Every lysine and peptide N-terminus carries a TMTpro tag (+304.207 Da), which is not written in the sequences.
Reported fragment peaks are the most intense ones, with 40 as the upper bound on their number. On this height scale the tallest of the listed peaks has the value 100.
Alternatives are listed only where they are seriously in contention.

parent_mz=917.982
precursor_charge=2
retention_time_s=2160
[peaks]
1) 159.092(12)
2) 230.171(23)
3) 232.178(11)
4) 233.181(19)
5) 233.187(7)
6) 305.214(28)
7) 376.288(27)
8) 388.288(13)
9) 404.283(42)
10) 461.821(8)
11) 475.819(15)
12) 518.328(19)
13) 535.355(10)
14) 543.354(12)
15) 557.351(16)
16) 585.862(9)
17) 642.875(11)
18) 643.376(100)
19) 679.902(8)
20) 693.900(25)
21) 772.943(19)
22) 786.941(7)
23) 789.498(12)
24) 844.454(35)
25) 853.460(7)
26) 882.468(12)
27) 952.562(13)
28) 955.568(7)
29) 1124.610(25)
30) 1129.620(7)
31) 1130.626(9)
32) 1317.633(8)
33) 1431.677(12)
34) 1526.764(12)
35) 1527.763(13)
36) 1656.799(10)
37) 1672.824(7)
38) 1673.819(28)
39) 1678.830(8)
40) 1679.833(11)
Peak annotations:
y8	1317.633
y9	1431.677
b1	404.283
b2	518.328
b5++	585.862
b6++	643.376
b7++	693.900
b8++	786.941
b9++	844.454
a1	376.288
immonium W	159.092
tag ion	305.214
Hits:
1) VNKYGDTWDE (prob. 0.99)
Theoretical neutral mass: 1833.9394 Da; Backbone bonds with an ion: 7 of 9; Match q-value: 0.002; Order not fixed by the main ion series: K3-G5

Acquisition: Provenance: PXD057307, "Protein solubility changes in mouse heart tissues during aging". Organism(s): Mus musculus. The study examines how protein solubility changes in mouse heart tissue with aging, profiling soluble and insoluble protein fractions. Samples from different ages were labeled with 18-plex TMT, pooled and fractionated, so each run holds all conditions. Sample conditions: material: heart tissue; fraction: 31. The enzyme used for digestion was trypsin. The mass spectrometer used was Q Exactive HF, with HCD as the fragmentation method.